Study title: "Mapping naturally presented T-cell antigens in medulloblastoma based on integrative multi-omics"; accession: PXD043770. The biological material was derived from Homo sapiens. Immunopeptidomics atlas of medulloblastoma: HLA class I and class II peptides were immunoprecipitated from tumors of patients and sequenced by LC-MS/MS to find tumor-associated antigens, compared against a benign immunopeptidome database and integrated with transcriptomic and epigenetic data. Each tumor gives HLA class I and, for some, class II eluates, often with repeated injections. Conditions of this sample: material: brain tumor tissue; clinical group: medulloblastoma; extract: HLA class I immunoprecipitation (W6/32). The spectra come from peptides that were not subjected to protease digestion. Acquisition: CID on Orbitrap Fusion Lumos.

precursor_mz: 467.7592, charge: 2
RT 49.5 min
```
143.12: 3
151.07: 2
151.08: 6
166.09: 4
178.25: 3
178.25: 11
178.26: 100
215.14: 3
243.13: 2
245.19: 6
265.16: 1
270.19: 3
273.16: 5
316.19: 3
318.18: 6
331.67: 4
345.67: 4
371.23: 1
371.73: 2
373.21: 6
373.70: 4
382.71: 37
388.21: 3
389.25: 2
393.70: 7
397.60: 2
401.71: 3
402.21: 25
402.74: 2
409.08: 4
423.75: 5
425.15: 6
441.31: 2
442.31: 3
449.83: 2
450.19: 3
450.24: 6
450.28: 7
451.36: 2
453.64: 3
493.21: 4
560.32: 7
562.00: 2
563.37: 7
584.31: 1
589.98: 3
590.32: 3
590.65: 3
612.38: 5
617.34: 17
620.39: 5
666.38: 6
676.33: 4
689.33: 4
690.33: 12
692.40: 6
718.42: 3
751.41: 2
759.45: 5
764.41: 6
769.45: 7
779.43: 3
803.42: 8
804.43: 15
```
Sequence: GLFGGNTRI - 99%
Mods: none
Elemental formula: C41H67N13O12
Precursor error: +0.7 ppm
Share of listed intensity explained: 28%
Bonds covered: 5 of 8
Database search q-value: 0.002
Protein match: Beta-soluble NSF attachment protein (NAPB, Q9H115)
Measured neutral mass: 933.504 Da
Assignments:
```
143.12: 3 "a2"
151.07: 2 "unknown"
151.08: 6 "unknown"
166.09: 4 "unknown"
178.25: 3 "unknown"
178.25: 11 "unknown"
178.26: 100 "unknown"
215.14: 3 "unknown"
243.13: 2 "unknown"
245.19: 6 "unknown"
265.16: 1 "unknown"
270.19: 3 "y2-18"
273.16: 5 "unknown"
316.19: 3 "unknown"
318.18: 6 "b3"
331.67: 4 "unknown"
345.67: 4 "unknown"
371.23: 1 "unknown"
371.73: 2 "unknown"
373.21: 6 "unknown"
373.70: 4 "y7-18^2+"
382.71: 37 "y7^2+"
388.21: 3 "unknown"
389.25: 2 "y3"
393.70: 7 "b8-17^2+"
397.60: 2 "unknown"
401.71: 3 "unknown"
402.21: 25 "b8^2+"
402.74: 2 "unknown"
409.08: 4 "unknown"
423.75: 5 "unknown"
425.15: 6 "unknown"
441.31: 2 "unknown"
442.31: 3 "unknown"
449.83: 2 "unknown"
450.19: 3 "unknown"
450.24: 6 "unknown"
450.28: 7 "unknown"
451.36: 2 "unknown"
453.64: 3 "unknown"
493.21: 4 "unknown"
560.32: 7 "y5"
562.00: 2 "unknown"
563.37: 7 "unknown"
584.31: 1 "unknown"
589.98: 3 "unknown"
590.32: 3 "unknown"
590.65: 3 "unknown"
612.38: 5 "unknown"
617.34: 17 "y6"
620.39: 5 "unknown"
666.38: 6 "unknown"
676.33: 4 "unknown"
689.33: 4 "unknown"
690.33: 12 "unknown"
692.40: 6 "unknown"
718.42: 3 "unknown"
751.41: 2 "unknown"
759.45: 5 "unknown"
764.41: 6 "y7"
769.45: 7 "unknown"
779.43: 3 "unknown"
803.42: 8 "b8"
804.43: 15 "unknown"
```